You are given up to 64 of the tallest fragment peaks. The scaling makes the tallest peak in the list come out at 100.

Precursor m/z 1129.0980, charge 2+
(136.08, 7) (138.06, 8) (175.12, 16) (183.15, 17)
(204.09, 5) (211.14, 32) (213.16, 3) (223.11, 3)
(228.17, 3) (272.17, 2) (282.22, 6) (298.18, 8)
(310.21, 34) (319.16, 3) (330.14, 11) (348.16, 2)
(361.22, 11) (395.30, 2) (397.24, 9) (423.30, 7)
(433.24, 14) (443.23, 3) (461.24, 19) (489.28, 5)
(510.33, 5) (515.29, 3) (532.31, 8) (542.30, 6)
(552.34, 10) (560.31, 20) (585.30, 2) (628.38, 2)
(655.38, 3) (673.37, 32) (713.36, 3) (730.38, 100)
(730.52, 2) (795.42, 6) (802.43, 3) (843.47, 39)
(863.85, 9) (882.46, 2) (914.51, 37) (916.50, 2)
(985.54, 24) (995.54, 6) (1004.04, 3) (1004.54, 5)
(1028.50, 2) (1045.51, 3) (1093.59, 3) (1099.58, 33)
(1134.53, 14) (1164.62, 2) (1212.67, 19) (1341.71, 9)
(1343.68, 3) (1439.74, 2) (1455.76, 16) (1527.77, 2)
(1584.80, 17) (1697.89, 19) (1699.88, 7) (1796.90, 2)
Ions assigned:
* 175.12 = y1 +R
* 361.22 = y3 +SV
* 489.28 = y5 +GA
* 673.37 = y7 +PS
* 730.38 = y8 +G
* 843.47 = y9 +L
* 914.51 = y10 +A
* 985.54 = y11 +A
* 1099.58 = y12 +N
* 1212.67 = y13 +L
* 1341.71 = y14 +E
* 1455.76 = y15 +N
* 1697.89 = y17 +LE
* 1004.04 = y20²⁺ +PLV
* 348.16 = b3 +YSP
* 461.24 = b4 +L
* 560.31 = b5 +V
* 802.43 = b7 +LE
* 1045.51 = b9 +NE
* 1343.68 = b12 +LNA
* 713.36 = y8-NH3
* 995.54 = y20-NH3²⁺
* 330.14 = b3-H2O
* 443.23 = b4-H2O
* 542.30 = b5-H2O
* 655.38 = b6-H2O
* 1028.50 = b9-NH3
* 223.11 = a2
* 433.24 = a4
* 532.31 = a5
* 183.15 = int(PL-CO)
* 211.14 = int(PL)
* 213.16 = int(LV)
* 298.18 = int(SPL)
* 310.21 = int(PLV)
* 397.24 = int(SPLV)
* 423.30 = int(PLVL)
* 552.34 = int(PLVLE)
* 136.08 = Y immonium
* 1004.54 = y20²⁺+i
Putative IDs: {"YSPLVLENELNAALGPSGASVR": "very high"}
Modifications: none | Molecular formula: C99H161N27O33 | Calculated mass: 2256.1750 Da | Error: +2.9 ppm | Explained intensity: 84% | Residues the ladder does not order: Y1-S2, L6-E7, P16-S17, G18-A19, S20-V21

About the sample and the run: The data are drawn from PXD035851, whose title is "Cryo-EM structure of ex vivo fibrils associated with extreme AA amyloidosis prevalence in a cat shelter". Sample organism: Felis catus. Experimental condition: strain: domestic short hair; material: kidney; health: AA amyloidosis with renal failure; setting: animal shelter. Enzymatic digestion was performed using trypsin. Peptides were fragmented with HCD and the spectra were recorded on Q Exactive.